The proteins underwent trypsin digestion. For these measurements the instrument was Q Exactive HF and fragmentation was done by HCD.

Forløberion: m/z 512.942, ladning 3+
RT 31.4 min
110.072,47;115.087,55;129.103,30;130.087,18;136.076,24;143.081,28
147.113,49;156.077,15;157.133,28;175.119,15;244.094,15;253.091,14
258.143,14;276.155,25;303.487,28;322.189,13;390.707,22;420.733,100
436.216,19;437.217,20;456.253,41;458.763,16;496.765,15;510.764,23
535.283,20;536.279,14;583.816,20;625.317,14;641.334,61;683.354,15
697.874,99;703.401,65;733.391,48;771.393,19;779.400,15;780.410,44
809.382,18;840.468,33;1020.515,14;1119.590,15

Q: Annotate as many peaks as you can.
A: [(147.113, "y1"), (276.155, "y2"), (583.816, "y9++"), (697.874, "y11++"), (733.391, "y12++"), (143.081, "b2"), (129.103, "y1-H2O"), (130.087, "y1-NH3"), (258.143, "y2-H2O"), (115.087, "a2"), (110.072, "immonium H")]

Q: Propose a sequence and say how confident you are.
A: AALDQLRQEHVEK (98%)

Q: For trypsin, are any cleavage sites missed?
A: Cleavage was missed after R7, for a total of 1.